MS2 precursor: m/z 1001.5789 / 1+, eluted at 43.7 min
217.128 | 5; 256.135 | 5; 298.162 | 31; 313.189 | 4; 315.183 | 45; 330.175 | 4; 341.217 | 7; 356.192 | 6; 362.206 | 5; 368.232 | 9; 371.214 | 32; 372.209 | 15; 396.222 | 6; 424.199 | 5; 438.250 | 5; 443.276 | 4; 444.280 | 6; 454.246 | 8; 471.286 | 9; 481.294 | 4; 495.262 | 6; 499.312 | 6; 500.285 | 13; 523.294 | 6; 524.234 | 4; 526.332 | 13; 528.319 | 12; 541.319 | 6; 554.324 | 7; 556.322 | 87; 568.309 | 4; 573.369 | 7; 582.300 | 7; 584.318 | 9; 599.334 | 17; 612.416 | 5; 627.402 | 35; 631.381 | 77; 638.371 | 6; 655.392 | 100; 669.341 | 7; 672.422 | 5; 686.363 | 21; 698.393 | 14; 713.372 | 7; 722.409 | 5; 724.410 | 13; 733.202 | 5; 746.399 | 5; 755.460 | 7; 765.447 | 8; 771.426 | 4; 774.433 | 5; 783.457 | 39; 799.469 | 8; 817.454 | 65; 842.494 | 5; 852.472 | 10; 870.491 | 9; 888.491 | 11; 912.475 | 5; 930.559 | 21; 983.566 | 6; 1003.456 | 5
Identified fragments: 631.381 -> y6; 817.454 -> y7; 930.559 -> y8; 371.214 -> b3; 499.312 -> b4; 556.322 -> b5; 655.392 -> b6; 783.457 -> b7; 870.491 -> b8; 799.469 -> y7-H2O; 481.294 -> b4-H2O; 638.371 -> b6-NH3; 765.447 -> b7-H2O; 852.472 -> b8-H2O; 627.402 -> a6; 755.460 -> a7; 842.494 -> a8; 983.566 -> precursor-H2O; 315.183 -> int(WK); 372.209 -> int(WKG)
Proposed peptide: ALWKGVQSL (confidence 0.99)
Modifications: none
Monoisotopic mass: 1000.5706 Da
Matched intensity: 63%
Backbone bonds with an ion: 8 of 8
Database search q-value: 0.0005
Source protein: Integrin alpha-X (ITGAX, P20702)
Location: 412-420
Protein's organism: Homo sapiens
Stretches of unproven order: none

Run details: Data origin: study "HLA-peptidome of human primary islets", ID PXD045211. Material from Homo sapiens was analysed. The experiment did not involve protease digestion of the sample. Spectra from timsTOF SCP.